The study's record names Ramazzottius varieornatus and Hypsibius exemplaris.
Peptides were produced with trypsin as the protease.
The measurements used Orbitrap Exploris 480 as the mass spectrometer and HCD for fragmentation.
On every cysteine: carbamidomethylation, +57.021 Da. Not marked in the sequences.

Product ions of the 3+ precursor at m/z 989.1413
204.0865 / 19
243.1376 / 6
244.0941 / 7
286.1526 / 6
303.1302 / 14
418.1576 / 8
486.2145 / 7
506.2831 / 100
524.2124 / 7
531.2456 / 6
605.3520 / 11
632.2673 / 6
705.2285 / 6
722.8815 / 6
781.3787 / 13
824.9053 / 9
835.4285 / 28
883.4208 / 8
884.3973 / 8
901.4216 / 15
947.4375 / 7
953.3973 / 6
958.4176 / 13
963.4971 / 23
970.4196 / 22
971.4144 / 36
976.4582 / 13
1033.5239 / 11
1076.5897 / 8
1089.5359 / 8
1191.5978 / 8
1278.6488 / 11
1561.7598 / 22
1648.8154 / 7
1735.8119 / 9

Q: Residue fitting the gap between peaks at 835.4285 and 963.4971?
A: The gap equals 128.0686 and corresponds to glutamine (Q), which has a residue mass of 128.0586.

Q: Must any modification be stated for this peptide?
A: No modifications to list.

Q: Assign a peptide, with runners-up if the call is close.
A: TSNLDEQLIDTSSPDASDIQTEVPPHR
Confidence: 99%

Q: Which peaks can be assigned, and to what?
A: 506.2831: y4, 835.4285: y7, 963.4971: y8, 1561.7598: y14, 901.4216: b8, 303.1302: b3, 781.3787: y14(2+), 976.4582: y18(2+), 605.3520: y5, 1278.6488: y11, 1735.8119: y16, 824.9053: y15(2+), 883.4208: b8-H2O, 1089.5359: y20(2+), 1191.5978: y10, 884.3973: b8-NH3, 1076.5897: y9, 1648.8154: y15, 531.2456: b5

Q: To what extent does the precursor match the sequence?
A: m/z (calc) = 989.1389; error = +2.4 ppm.

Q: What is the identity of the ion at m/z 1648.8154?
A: The peak at m/z 1648.8154 is assigned to y15, which represents the last 15 residues (SPDASDIQTEVPPHR), charge 1+.

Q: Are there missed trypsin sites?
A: Missed sites: 0.

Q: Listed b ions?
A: b3, b5 and b8.